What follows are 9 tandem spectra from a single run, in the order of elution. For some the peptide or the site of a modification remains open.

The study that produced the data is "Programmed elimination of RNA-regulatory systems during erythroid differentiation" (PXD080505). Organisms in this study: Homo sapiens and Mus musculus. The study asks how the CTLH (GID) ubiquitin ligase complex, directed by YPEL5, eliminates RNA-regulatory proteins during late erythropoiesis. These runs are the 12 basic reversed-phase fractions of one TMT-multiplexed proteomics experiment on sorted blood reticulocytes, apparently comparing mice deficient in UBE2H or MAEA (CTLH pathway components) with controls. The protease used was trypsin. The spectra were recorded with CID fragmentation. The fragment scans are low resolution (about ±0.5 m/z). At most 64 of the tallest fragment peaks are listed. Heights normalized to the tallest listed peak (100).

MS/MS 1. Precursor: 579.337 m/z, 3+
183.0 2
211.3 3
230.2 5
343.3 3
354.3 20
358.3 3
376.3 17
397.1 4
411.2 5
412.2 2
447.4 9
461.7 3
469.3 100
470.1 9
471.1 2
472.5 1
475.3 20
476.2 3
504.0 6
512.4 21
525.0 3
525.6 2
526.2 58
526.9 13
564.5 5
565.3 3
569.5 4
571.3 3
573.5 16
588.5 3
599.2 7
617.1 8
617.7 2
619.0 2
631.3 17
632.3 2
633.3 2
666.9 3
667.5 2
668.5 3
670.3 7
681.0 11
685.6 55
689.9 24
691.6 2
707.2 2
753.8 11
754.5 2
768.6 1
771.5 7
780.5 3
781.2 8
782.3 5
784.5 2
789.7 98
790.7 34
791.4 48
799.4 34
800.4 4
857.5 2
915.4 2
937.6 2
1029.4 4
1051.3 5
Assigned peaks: 376.3 -> y1 +K[+229.1629], 475.3 -> y2 +V, 588.5 -> y3 +I, 685.6 -> y4 +P, 343.3 -> y4(2+), 937.6 -> y6 +TE[+21.9819], 469.3 -> y6(2+), 569.5 -> y8(2+) +AE, 689.9 -> y10(2+) +LQ, 599.2 -> b3 +[+229.1629]-QLQ, 670.3 -> b4 +A, 799.4 -> b5 +E, 1051.3 -> b7 +TE[+21.9819], 526.2 -> b7(2+), 631.3 -> b9(2+) +PI, 668.5 -> y4-NH3, 681.0 -> b10(2+) or y10-H2O(2+), 573.5 -> prec-H2O(3+), 476.2 -> y2+i, 800.4 -> b5+i
Proposed sequence: [+229.1629]-QLQAETEPIVK[+229.1629] and a sodium ion in place of a proton (+21.982 Da), position not fixed by the fragments, very likely, 90%

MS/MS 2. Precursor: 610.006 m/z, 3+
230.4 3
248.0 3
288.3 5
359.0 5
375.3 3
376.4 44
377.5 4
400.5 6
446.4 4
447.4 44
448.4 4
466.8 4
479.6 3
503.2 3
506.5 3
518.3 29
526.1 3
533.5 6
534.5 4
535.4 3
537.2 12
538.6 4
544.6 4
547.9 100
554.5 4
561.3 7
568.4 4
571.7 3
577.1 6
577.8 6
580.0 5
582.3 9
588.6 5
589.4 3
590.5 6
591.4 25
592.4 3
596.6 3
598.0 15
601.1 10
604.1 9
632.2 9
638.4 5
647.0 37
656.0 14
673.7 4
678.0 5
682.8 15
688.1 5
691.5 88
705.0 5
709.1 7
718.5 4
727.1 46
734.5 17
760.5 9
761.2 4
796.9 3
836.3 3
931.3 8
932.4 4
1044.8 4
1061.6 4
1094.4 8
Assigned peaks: 376.4 -> y1 +K[+229.1629], 447.4 -> y2 +A, 518.3 -> y3 +A, 734.5 -> y5 +SE, 561.3 -> b3 +[+229.1629]-ALF, 632.2 -> b4 +A, 760.5 -> b5 +Q, 931.3 -> b7 +GN, 1094.4 -> b8 +Y, 547.9 -> b8(2+), 591.4 -> b9(2+) +S, 656.0 -> b10(2+) +E, 691.5 -> b11(2+) +A, 727.1 -> b12(2+) +A, 582.3 -> b9-H2O(2+), 647.0 -> b10-H2O(2+), 682.8 -> b11-H2O(2+) or b11-NH3(2+), 604.1 -> prec-H2O(3+), 377.5 -> y1+i, 448.4 -> y2+i, 932.4 -> b7+i
Proposed sequence: [+229.1629]-ALFAQGNYSEAAK[+229.1629], near certain, 99%

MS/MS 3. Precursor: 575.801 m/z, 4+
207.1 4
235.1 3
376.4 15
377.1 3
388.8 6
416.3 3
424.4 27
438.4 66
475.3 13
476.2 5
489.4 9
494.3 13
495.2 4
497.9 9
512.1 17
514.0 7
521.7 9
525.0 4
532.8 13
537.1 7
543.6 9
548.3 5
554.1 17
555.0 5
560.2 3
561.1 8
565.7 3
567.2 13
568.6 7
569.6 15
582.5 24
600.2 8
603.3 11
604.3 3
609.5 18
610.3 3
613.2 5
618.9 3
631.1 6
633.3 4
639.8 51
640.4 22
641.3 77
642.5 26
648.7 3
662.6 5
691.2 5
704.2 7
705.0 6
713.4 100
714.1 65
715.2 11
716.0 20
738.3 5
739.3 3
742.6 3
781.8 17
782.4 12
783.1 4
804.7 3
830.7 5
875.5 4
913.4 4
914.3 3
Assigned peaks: none made
Proposed sequence: unidentified

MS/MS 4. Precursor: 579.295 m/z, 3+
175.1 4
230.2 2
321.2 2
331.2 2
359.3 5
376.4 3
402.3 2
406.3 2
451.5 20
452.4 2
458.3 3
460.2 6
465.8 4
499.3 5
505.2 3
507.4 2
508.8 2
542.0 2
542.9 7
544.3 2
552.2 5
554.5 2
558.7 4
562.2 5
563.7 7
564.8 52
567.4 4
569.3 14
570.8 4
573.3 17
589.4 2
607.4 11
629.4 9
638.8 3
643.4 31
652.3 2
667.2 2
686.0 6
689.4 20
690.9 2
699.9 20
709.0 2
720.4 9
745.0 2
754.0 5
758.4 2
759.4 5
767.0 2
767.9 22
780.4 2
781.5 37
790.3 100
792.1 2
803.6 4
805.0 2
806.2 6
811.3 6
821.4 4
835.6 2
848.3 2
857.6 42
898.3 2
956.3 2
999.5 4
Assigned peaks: none made
Proposed sequence: not identified

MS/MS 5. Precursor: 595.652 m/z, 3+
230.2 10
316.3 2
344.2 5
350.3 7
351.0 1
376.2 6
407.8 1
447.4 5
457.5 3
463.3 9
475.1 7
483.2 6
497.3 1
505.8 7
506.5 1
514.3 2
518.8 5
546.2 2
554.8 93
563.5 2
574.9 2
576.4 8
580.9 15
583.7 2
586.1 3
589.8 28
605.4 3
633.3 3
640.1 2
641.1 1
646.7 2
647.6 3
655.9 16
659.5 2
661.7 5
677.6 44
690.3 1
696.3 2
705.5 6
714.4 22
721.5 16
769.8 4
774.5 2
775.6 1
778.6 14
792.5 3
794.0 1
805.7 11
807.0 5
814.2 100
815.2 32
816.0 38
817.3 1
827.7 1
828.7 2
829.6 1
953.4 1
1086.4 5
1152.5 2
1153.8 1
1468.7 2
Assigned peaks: 376.2 -> y1 +K[+229.1629], 463.3 -> y2 +S, 576.4 -> y3 +L, 677.6 -> y4 +T, 457.5 -> y6(2+) +VD[+21.9819], 514.3 -> y7(2+) +N, 655.9 -> y9(2+) +PW, 721.5 -> y10(2+) +M, 344.2 -> b1 +[+229.1629]-N, 475.1 -> b2 +M, 554.8 -> b7(2+), 605.4 -> b8(2+) +T, 705.5 -> b10(2+) +LS, 589.8 -> prec-H2O(3+)
Proposed sequence: [+229.1629]-NMPWNVDTLSK[+229.1629] and a sodium ion in place of a proton (+21.982 Da), position not fixed by the fragments, very likely, 90%

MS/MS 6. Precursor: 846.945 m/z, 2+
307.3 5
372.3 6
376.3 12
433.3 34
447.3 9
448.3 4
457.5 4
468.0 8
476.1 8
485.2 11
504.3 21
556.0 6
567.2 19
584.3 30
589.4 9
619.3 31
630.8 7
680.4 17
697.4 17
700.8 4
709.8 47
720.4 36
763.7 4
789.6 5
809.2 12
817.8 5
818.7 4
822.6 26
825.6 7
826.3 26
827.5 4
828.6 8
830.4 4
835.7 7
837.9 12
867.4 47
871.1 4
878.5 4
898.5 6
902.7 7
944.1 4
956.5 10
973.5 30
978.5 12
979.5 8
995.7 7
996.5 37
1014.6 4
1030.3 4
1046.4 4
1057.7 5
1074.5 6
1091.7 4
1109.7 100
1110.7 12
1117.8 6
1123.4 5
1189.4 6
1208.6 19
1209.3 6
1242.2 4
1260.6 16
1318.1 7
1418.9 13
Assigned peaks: 376.3 -> y1 +K[+229.1629], 433.3 -> y2 +G, 504.3 -> y3 +A, 619.3 -> y4 +D, 720.4 -> y5 +T, 867.4 -> y6 +F, 996.5 -> y7 +E, 1109.7 -> y8 +L, 1208.6 -> y9 +V, 1418.9 -> y11 +PL, 709.8 -> y11(2+), 485.2 -> b4, 584.3 -> b5 +V, 697.4 -> b6 +L, 826.3 -> b7 +E, 973.5 -> b8 +F, 1074.5 -> b9 +T, 1189.4 -> b10 +D, 1260.6 -> b11 +A, 978.5 -> y7-H2O, 1091.7 -> y8-H2O, 567.2 -> b5-NH3, 680.4 -> b6-NH3, 956.5 -> b8-NH3, 837.9 -> prec-H2O(2+), 1110.7 -> y8+i
Proposed sequence: C[+57.0215]NPLVLEFTDAGK[+229.1629], near certain, 99%

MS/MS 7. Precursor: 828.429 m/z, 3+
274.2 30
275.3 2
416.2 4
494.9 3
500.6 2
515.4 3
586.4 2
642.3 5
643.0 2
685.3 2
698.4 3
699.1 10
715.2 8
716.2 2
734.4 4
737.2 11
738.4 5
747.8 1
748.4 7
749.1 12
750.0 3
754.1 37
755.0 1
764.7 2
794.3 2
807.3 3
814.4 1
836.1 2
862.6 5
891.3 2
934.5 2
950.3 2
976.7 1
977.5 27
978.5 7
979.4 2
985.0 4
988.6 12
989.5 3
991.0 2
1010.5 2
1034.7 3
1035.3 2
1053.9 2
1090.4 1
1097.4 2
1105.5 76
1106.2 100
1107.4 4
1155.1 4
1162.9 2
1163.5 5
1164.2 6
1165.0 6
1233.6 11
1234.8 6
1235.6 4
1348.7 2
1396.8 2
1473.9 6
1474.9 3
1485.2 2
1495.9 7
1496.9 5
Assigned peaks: none made
Proposed sequence: no reliable match

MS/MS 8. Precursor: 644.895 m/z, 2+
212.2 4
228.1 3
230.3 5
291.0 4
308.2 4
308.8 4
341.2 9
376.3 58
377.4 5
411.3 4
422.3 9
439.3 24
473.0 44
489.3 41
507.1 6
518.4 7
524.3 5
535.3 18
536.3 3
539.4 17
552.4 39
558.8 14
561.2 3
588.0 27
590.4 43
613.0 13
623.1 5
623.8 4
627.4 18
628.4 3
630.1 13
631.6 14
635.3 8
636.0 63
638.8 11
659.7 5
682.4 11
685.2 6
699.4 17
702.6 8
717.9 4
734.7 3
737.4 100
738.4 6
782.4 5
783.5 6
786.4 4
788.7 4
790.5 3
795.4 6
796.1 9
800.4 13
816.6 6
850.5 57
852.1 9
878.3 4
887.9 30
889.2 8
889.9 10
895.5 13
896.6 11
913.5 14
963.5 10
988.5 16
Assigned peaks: 376.3 -> y1 +K[+229.1629], 489.3 -> y2 +L, 590.4 -> y3 +T, 737.4 -> y4 +F, 850.5 -> y5 +L, 963.5 -> y6 +L, 539.4 -> y7(2+) +N, 588.0 -> y8(2+) +P, 212.2 -> b2 +NP, 439.3 -> b4 +NL, 552.4 -> b5 +L, 699.4 -> b6 +F, 800.4 -> b7 +T, 913.5 -> b8 +L, 308.2 -> b3-H2O, 422.3 -> b4-NH3, 535.3 -> b5-NH3, 682.4 -> b6-NH3, 782.4 -> b7-H2O, 783.5 -> b7-NH3, 895.5 -> b8-H2O, 411.3 -> a4, 524.3 -> a5, 636.0 -> prec-H2O(2+), 377.4 -> y1+i, 536.3 -> b5-NH3+i, 738.4 -> y4+i
Proposed sequence: NPNLLFTLK[+229.1629], near certain, 99%

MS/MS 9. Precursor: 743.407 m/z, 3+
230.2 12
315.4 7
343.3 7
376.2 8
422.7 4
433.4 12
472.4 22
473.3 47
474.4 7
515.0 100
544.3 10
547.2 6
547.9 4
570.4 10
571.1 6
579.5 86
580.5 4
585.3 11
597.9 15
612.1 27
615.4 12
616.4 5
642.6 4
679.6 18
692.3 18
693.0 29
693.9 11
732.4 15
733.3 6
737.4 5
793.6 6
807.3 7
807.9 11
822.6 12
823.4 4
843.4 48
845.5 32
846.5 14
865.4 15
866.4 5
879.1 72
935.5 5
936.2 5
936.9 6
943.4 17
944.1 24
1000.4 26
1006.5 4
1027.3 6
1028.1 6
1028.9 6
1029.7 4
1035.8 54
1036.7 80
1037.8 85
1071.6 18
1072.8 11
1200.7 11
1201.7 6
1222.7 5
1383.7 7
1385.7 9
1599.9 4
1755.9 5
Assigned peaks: 376.2 -> y1 +K[+229.1629], 473.3 -> y2 +P, 544.3 -> y3 +A, 615.4 -> y4 +A, 843.4 -> y6 +PM, 1006.5 -> y7 +Y, 579.5 -> y8(2+) +E[+21.9819], 1383.7 -> y10 +PE, 692.3 -> y10(2+), 822.6 -> y12(2+) +FL, 879.1 -> y13(2+) +L, 943.4 -> y14(2+) +E, 343.3 -> b1 +[+229.1629]-L, 472.4 -> b2 +E, 585.3 -> b3 +L, 732.4 -> b4 +F, 845.5 -> b5 +L, 1071.6 -> b7 +PE, 1222.7 -> b8 +E[+21.9819], 612.1 -> b8(2+), 1385.7 -> b9 +Y, 807.3 -> b11(2+) +PM, 1755.9 -> b13 +AA, 570.4 -> y8-H2O(2+), 315.4 -> a1, 737.4 -> prec-H2O(3+), 474.4 -> y2+i, 616.4 -> y4+i, 733.3 -> b4+i, 846.5 -> b5+i
Proposed sequence: [+229.1629]-LELFLPEEYPMAAPK[+229.1629] with a sodium ion in place of a proton (+21.982 Da) (unlocalised), very likely, 90%